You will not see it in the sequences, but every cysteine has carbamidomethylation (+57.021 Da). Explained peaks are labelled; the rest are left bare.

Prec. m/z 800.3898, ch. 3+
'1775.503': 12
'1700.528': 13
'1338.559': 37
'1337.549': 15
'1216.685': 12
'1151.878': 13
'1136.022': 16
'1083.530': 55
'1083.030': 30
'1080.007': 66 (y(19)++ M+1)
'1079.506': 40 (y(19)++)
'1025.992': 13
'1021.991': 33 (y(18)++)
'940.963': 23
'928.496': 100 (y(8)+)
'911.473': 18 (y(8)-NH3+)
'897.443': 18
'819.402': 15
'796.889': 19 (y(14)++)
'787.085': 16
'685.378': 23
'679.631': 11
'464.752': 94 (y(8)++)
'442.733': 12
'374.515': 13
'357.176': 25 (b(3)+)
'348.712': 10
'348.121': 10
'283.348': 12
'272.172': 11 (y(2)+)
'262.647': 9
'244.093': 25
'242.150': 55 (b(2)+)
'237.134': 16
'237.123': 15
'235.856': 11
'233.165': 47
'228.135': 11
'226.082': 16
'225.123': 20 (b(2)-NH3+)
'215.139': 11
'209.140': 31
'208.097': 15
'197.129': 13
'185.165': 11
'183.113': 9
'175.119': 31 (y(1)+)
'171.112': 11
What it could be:
- LQDYSSIFTEATDPSSQTRPR [0.90]
Modifications: none; Monoisotopic mass: 2398.1401 Da; Precursor mass error: +3.1 ppm; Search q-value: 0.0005; Source protein: WAS protein family homolog 1 (wash1, A0A8P4KF43); Position in protein: 130-150; Order taken from the database: L1-Q2, Y4-I7, F8-D13, P14-R19

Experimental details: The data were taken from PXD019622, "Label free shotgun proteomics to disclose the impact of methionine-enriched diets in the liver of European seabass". The sample comes from Dicentrarchus labrax. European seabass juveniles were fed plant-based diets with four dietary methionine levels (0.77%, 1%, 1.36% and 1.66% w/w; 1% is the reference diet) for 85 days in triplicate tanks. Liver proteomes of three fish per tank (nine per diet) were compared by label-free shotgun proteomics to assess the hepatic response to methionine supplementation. The sample: material: liver; time: 85 days of feeding. The proteins had been digested by trypsin. Source instrument: Q Exactive.